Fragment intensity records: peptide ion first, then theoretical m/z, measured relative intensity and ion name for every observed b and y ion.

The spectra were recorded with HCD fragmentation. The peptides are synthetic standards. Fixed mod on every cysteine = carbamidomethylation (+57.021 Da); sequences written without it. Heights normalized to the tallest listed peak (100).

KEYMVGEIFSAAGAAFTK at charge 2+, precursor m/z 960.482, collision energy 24
147.113(15) y1|248.160(20) y2|395.229(21) y3|466.266(17) y4|552.249(18) b4|594.325(23) y6
651.317(49) b5|736.399(17) y8|823.431(33) y9|837.381(23) b7|896.435(18) y17^2|950.465(39) b8
970.499(59) y10|1097.534(13) b9|1184.566(12) b10|1255.603(17) b11|1269.647(100) y13|1368.716(29) y14
1499.756(15) y15|1662.820(18) y16|1672.804(18) b16

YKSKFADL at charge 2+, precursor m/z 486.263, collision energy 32
132.102(26) y1|247.129(24) y2|292.166(22) b2|318.166(3) y3|363.203(23) b6^2|379.198(5) b3
404.732(26) y7^2|420.716(19) b7^2|465.234(12) y4|507.293(3) b4|593.329(10) y5|654.361(4) b5
680.361(100) y6|725.398(8) b6|808.456(30) y7|840.425(11) b7

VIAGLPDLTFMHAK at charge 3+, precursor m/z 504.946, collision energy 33
147.113(4) y1|213.160(27) b2|218.150(8) y2|284.197(2) b3|341.218(7) b4|355.209(15) y3
367.686(2) y6^2|424.228(2) y7^2|454.302(4) b5|481.742(1) y8^2|486.249(12) y4|530.268(100) y9^2
586.810(4) y10^2|633.318(18) y5|650.840(2) y12^2|666.382(1) b7|734.365(24) y6|847.449(16) y7
962.476(15) y8|1059.529(38) y9

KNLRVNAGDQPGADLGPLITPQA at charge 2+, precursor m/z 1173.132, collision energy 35
218.114(14) y2|243.145(1) b2|315.166(100) y3|416.214(30) y4|512.330(4) b4|611.399(2) b5
625.834(1) b12^2|661.352(2) b13^2|718.866(9) b14^2|725.442(4) b6|739.435(5) y7|796.479(6) b7
803.918(9) b16^2|852.445(7) b17^2|853.500(4) b8|908.987(13) b18^2|965.529(9) b19^2|968.527(37) b9
1016.053(6) b20^2|1096.586(17) b10|1193.639(1) b11|1249.679(2) y13|1250.660(2) b12|1321.697(2) b13
1436.724(8) b14|1549.808(2) b15|1606.830(2) b16

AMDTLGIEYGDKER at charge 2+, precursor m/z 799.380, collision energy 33
175.119(16) y1|203.085(15) b2|304.162(3) y2|318.112(13) b3|419.159(25) b4|432.257(24) y3
505.251(3) y8^2|532.244(4) b5|533.762(10) y9^2|547.283(2) y4|589.265(8) b6|590.304(9) y10^2
604.305(16) y5|640.828(11) y11^2|647.803(2) b12^2|698.341(8) y12^2|702.349(2) b7|763.861(2) y13^2
767.368(34) y6|896.411(51) y7|1009.495(18) y8|1066.516(100) y9|1179.600(21) y10|1280.648(8) y11
1395.675(12) y12

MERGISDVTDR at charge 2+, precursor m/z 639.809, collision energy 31
175.119(79) y1|261.090(8) b2|290.146(2) y2|391.194(5) y3|395.182(2) b7^2|417.191(19) b3
474.213(2) b4|490.262(81) y4|495.240(2) b9^2|509.767(43) y9^2|574.289(2) y10^2|587.297(7) b5
605.289(5) y5|692.321(23) y6|789.356(100) b7|805.405(5) y7|862.427(35) y8|888.424(15) b8
989.472(9) b9|1104.499(70) b10